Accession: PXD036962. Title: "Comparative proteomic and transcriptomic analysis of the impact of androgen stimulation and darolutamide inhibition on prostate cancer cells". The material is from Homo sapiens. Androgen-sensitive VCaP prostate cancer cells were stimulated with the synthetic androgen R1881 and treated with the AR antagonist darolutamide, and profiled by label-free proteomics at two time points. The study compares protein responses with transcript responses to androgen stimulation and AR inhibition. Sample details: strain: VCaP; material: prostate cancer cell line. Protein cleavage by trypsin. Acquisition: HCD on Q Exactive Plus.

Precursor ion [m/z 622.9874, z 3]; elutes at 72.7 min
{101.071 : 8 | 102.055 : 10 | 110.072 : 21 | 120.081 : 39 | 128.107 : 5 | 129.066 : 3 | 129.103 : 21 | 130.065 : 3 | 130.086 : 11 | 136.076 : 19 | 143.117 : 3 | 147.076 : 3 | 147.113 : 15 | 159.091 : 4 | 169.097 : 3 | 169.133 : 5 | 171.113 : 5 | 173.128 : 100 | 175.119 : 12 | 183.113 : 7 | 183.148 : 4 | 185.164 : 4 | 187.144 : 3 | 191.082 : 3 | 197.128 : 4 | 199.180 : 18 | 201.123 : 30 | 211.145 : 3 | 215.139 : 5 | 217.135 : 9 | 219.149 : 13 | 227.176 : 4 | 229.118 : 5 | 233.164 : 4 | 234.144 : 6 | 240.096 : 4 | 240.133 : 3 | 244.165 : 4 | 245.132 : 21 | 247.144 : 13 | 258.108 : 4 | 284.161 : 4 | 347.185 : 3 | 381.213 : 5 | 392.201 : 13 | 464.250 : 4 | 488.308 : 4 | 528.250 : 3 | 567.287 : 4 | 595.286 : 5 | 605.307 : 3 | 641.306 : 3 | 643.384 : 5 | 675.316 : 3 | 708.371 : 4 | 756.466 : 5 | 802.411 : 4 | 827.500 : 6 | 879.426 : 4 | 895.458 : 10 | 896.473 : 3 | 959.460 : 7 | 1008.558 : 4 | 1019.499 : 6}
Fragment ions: y_1 +K at 147.113; y_2 +S at 234.144; y_3 +F at 381.213; y_4 +M[Oxidation] at 528.250; y_5 +F at 675.316; y_8 +GNI at 959.460; y_10²⁺ +HI at 605.307; b_2 +SI at 201.123; y_1-H2O at 129.103; y_1-NH3 at 130.086; y_4-CH4SO at 464.250; b_2-H2O at 183.113; b_3-H2O at 284.161; a_2 at 173.128; internal IG-CO at 143.117; internal IG at 171.113; internal IT-CO at 187.144; internal IT-H2O at 197.128; internal IT at 215.139; internal VE at 229.118; internal EQ-H2O at 240.096; internal EQ at 258.108; imm Q at 101.071; imm E at 102.055; imm H at 110.072; imm F at 120.081
ID: SITVEQHIGNIFM[Oxidation]FSK (99%)
Modified residues: oxidation on M13 | Chemical formula: C84H131N21O25S | Theoretical neutral mass: 1865.9346 Da | Precursor error: +3.1 ppm | Intensity explained: 57% | Bond coverage: 8 of 15 | Measured neutral mass: 1865.940 Da | Stretches of unproven order: S1-I2, T3-Q6, H7-I8, G9-I11